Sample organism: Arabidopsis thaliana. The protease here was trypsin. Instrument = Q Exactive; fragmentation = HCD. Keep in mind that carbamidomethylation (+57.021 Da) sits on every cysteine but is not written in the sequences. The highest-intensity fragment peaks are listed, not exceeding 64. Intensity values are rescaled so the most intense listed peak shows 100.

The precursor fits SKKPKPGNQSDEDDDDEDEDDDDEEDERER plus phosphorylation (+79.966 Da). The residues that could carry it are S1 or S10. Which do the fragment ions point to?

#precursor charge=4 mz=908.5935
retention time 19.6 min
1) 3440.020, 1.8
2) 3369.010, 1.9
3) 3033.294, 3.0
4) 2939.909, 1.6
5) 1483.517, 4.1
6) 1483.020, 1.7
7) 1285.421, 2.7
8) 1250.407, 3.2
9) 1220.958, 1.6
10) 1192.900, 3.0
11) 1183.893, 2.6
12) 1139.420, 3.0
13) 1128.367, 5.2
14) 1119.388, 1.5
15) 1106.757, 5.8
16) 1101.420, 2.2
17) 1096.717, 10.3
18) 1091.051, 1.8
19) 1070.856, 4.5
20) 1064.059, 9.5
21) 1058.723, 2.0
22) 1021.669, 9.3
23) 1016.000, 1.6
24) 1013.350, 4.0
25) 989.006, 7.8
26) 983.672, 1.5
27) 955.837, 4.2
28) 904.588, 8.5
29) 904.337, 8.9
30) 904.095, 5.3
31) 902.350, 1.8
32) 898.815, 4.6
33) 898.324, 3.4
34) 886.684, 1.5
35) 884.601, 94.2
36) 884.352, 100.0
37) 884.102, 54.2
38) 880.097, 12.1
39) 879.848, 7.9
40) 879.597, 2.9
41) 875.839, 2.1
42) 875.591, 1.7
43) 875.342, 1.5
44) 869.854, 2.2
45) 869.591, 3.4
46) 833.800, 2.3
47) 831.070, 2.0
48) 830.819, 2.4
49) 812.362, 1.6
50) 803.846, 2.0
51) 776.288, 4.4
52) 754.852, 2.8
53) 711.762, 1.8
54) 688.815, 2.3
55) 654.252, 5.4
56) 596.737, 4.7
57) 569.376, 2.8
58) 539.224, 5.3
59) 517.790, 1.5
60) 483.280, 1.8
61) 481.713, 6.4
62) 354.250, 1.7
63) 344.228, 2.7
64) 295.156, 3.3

Modification at S10 explains y25(3+) at 1021.669, y27(3+) at 1096.717 and y28(3+) at 1139.420; modification at S1 does not. The site is S10: SKKPKPGNQS(ph)DEDDDDEDEDDDDEEDERER.

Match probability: 99%
Peaks accounted for:
295.156 → y4(2+)
344.228 → b3
354.250 → internal KKP
481.713 → y7(2+)
483.280 → b9(2+)
517.790 → b10-98(2+)
539.224 → y8(2+)
569.376 → b5
596.737 → y9(2+)
654.252 → y10(2+)
688.815 → b12(2+)
711.762 → y11(2+)
754.852 → b14-98(2+)
776.288 → y12(2+)
803.846 → b14(2+)
812.362 → b15-98(2+)
833.800 → y13(2+)
884.102 → p-98(4+)
884.352 → p-98(4+) M+1
884.601 → p-98(4+) M+2
898.324 → y14(2+)
904.095 → p-18(4+)
904.337 → p-17(4+)
904.588 → p-17(4+) M+1
955.837 → y15(2+)
1013.350 → y16(2+)
1021.669 → y25(3+)
1070.856 → y17(2+)
1096.717 → y27(3+)
1128.367 → y18(2+)
1139.420 → y28(3+)
1183.893 → y19-18(2+)
1192.900 → y19(2+)
1250.407 → y20(2+)
1483.020 → y25-98(2+)
1483.517 → y25-98(2+) M+1